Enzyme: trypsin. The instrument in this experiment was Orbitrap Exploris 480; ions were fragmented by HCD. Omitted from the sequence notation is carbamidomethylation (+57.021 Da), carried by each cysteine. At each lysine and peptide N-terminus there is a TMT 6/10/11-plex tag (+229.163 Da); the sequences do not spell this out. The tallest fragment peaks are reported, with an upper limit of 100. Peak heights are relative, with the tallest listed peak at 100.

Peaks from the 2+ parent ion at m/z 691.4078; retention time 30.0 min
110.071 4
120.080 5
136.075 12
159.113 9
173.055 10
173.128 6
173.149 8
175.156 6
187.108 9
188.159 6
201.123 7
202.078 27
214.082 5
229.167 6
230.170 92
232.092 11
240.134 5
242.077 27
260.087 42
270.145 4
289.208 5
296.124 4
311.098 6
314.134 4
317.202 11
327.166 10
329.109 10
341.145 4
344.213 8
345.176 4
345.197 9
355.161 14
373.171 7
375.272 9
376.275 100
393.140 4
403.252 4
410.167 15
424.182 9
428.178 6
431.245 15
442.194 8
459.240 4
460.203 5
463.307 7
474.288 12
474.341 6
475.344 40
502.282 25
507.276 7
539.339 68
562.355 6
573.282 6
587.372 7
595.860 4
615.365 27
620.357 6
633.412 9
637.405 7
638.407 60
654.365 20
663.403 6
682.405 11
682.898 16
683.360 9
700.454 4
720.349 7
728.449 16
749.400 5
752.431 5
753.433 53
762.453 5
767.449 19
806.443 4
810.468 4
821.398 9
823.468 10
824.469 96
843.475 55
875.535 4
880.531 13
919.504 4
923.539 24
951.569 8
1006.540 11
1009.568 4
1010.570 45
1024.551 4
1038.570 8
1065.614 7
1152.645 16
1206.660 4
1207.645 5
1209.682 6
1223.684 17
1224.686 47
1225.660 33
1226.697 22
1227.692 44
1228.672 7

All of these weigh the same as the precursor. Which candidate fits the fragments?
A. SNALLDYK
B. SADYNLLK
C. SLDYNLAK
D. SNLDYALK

(A)

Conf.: 99%
Ion assignments: 376.275 is y1, 230.170 is cleaved tag, 539.339 is y2, 843.475 is b6, 615.365 is b4, 502.282 is b3, 654.365 is y3, 767.449 is y4, 682.898 is precursor-17(2+), 728.449 is b5, 431.245 is b2, 880.531 is y5, 136.075 is Y immonium, 474.288 is a3, 682.405 is precursor-18(2+), 317.202 is b1, 1006.540 is b7, 951.569 is y6, 1065.614 is y7, 587.372 is a4, 289.208 is a1, 403.252 is a2, 700.454 is a5